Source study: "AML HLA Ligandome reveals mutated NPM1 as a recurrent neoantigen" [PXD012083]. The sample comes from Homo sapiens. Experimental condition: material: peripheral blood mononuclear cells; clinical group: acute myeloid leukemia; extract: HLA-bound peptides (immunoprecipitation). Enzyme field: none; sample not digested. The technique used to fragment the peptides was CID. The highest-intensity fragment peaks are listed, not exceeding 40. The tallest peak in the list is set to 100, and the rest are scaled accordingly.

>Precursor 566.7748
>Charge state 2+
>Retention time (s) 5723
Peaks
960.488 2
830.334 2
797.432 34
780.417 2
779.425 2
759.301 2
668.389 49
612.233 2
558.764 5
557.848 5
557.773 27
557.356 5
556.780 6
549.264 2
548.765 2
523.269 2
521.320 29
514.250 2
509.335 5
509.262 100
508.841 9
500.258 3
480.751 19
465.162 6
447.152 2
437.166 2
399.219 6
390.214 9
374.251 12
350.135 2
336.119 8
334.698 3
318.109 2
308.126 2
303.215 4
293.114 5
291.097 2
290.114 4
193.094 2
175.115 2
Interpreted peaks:
- 303.22: y2
- 374.25: y3
- 521.32: y4
- 668.39: y5
- 334.70: y5++
- 797.43: y6
- 399.22: y6++
- 960.49: y7
- 480.75: y7++
- 509.26: y8++
- 336.12: b3
- 465.16: b4
- 612.23: b5
- 759.30: b6
- 830.33: b7
- 779.43: y6-H2O
- 390.21: y6-H2O++
- 500.26: y8-H2O++
- 318.11: b3-H2O
- 447.15: b4-H2O
- 308.13: a3
- 437.17: a4
- 557.77: p-H2O++
- 293.11: int(YE)
- 350.14: int(GYE)
Suggested sequence: DGYEFFAKR
Assignment confidence: 99%
Formula: C53H73N13O15
Theoretical neutral mass: 1131.5349 Da
Mass error: +0.1 ppm
Bonds covered: 7 of 8
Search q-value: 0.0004
Observed mass: 1131.535 Da
Stretches of unproven order: K8-R9